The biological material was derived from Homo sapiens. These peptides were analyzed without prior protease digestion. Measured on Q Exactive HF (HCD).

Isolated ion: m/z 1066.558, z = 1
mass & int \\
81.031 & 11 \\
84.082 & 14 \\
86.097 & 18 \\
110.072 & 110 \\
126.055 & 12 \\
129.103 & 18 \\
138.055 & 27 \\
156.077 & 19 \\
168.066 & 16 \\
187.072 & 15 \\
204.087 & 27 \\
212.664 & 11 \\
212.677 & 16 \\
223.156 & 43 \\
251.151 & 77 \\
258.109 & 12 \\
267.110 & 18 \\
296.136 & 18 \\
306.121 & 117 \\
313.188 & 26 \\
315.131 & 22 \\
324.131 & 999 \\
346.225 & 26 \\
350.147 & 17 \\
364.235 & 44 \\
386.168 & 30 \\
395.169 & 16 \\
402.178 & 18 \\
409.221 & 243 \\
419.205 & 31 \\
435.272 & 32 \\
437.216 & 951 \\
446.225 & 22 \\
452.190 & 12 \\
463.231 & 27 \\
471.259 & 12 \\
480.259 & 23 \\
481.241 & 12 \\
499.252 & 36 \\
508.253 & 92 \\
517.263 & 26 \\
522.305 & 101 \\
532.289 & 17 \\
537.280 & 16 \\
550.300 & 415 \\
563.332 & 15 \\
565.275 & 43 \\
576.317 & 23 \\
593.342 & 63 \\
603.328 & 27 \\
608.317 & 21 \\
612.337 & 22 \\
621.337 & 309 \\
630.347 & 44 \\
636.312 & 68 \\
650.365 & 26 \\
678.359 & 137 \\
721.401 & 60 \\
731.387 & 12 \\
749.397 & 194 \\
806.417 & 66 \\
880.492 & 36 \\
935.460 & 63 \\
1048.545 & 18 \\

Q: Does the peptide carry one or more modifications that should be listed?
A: No, none.

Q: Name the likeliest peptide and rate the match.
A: GEHIIAGAGEL
Match confidence: confident, 99%

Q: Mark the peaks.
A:
y5 446.23
y6 517.26
y7 630.35
y9 880.49
b2 187.07
b3 324.13
b4 437.22
b5 550.30
b6 621.34
b7 678.36
b8 749.40
b9 806.42
b10 935.46
y6-H2O 499.25
y7-H2O 612.34
b5-H2O 532.29
b6-H2O 603.33
b8-H2O 731.39
a3 296.14
a4 409.22
a5 522.31
a6 593.34
a7 650.37
a8 721.40
p-H2O 1048.55
int. HI-CO 223.16
int. HI 251.15
int. AGE 258.11
int. EH 267.11
int. IAGA 313.19
int. GAGE 315.13
int. HII 364.24
int. HIIA 435.27
Imm-L/I 86.10
Imm-H 110.07

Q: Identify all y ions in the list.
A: y5, y6, y7 and y9.

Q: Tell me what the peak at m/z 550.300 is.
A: The peak at m/z 550.300 is assigned to b5, which represents the first 5 residues (GEHII), charge 1+.